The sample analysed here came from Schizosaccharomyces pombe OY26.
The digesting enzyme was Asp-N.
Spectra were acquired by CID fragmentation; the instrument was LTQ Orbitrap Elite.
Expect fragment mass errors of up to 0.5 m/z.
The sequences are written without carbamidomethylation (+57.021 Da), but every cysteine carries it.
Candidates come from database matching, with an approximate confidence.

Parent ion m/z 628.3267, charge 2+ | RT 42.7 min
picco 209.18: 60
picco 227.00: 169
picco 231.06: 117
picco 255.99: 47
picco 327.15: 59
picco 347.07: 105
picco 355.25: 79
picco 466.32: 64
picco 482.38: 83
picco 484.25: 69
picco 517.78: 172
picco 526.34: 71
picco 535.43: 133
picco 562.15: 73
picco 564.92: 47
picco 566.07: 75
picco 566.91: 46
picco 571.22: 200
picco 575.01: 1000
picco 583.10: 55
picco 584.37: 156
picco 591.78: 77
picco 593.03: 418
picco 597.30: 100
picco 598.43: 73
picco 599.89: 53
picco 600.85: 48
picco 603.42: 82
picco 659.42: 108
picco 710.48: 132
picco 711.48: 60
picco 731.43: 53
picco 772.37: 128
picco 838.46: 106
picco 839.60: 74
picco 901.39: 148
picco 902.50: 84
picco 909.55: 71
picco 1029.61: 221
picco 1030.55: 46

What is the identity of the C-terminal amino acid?
The residue is alanine (A).

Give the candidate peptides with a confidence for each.
DACAKLLEKHA
Match probability: 99%
Could also be: nothing close

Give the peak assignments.
209.18 (y2-H2O), 227.00 (y2), 347.07 (b3), 355.25 (y3), 466.32 (y4-H2O), 484.25 (y4), 526.34 (y9-H2O++), 535.43 (y9++), 575.01 (b10-H2O++), 597.30 (y5), 659.42 (b6), 710.48 (y6), 711.48 (y6 M+1), 772.37 (b7), 838.46 (y7), 839.60 (y7 M+1), 901.39 (b8), 902.50 (b8 M+1), 909.55 (y8), 1029.61 (b9), 1030.55 (b9 M+1)

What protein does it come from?
Glutamine synthetase (gln1, Q09179), residues 116 to 126.